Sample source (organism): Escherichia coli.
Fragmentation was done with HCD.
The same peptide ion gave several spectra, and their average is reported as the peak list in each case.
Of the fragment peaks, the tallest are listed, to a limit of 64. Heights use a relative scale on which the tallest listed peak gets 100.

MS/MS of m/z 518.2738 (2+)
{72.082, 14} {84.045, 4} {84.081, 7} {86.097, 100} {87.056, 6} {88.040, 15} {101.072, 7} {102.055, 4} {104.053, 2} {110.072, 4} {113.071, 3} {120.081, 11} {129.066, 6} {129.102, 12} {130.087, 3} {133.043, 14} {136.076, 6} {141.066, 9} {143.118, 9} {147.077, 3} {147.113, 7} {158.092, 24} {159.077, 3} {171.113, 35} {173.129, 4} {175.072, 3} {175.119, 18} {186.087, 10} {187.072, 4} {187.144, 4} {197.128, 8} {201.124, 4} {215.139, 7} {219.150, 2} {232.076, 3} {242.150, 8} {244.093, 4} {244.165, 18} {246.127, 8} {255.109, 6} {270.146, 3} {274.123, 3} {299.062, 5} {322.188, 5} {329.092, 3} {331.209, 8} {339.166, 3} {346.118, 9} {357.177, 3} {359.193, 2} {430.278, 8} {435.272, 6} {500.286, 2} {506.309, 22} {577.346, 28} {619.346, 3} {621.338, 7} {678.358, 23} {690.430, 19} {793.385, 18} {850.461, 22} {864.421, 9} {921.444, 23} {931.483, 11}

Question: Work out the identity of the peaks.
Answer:
ion	m/z
y1	175.12
y3	331.21
y4	430.28
y5	577.35
y6	690.43
y7	850.46
b2	186.09
b3	346.12
b3-NH3	329.09
a1	87.06
a2	158.09
int(AC(cam))	232.08
int(C(cam)I-CO)	246.13
int(C(cam)I)	274.12
immonium V	72.08
immonium L/I	86.10
immonium F	120.08
immonium C(cam)	133.04

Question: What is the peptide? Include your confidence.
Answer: NAC(cam)IFVGVR
Confidence: 0.99

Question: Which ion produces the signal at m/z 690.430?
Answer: The peak at m/z 690.430 belongs to y6, i.e. the last 6 residues (IFVGVR), charge 1+.

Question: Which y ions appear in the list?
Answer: y1, y3, y4, y5, y6 and y7.

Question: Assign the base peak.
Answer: The peak at m/z 86.097 comes from immonium L/I, that is, the immonium ion of leucine or isoleucine.

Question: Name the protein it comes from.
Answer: L-threonine dehydratase biosynthetic IlvA (ilvA, P04968), residues 376 to 384.